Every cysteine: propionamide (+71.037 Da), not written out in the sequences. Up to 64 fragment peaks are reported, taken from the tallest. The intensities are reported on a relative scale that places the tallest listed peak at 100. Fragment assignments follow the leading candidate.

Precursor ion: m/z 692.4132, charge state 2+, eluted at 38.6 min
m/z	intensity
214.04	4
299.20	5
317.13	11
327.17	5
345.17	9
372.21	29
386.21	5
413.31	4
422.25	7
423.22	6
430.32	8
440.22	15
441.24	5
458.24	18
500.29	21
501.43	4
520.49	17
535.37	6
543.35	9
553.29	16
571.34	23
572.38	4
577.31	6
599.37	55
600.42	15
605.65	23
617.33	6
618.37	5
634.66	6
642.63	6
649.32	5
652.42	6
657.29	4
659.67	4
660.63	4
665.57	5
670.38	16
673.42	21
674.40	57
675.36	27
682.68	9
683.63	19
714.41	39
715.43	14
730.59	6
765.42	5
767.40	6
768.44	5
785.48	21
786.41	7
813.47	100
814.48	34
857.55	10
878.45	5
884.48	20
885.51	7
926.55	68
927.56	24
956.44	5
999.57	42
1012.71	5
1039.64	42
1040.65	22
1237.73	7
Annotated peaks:
214.04 → b3-H2O
317.13 → a4
327.17 → b4-H2O
345.17 → b4
372.21 → y3
430.32 → a5
440.22 → b5-H2O
458.24 → b5
500.29 → y4
501.43 → y4 isotope
520.49 → y9²⁺
543.35 → a6
553.29 → b6-H2O
571.34 → b6
572.38 → b6 isotope
599.37 → y5
600.42 → y5 isotope
605.65 → y11²⁺
652.42 → b7-H2O
670.38 → b7
683.63 → precursor-H2O²⁺
714.41 → y6
715.43 → y6 isotope
767.40 → b8-H2O
785.48 → b8
786.41 → b8 isotope
813.47 → y7
814.48 → y7 isotope
884.48 → b9
885.51 → b9 isotope
926.55 → y8
927.56 → y8 isotope
1012.71 → b10
1039.64 → y9
1040.65 → y9 isotope
1237.73 → b12
Best match: SSGILIVDVKPQK
Conf.: 0.99
Chemical formula: C62H110N16O19 | Calculated mass: 1382.8133 Da | Precursor neutral mass: 1382.812 Da

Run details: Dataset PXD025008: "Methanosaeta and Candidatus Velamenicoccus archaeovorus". Experimental condition: run type: fraction series; organism: Methanosaeta and Candidatus Velamenicoccus archaeovorus (enrichment culture); material: cells; medium: methanogenic medium with limonene as carbon source; extract: 10 000 S pellet (10kS cells); fraction: gel slice 10. The protein sample was treated with trypsin for digestion. Instrument used: LTQ Orbitrap Velos. Fragmentation used: CID. Expect fragment mass errors of up to 0.5 m/z.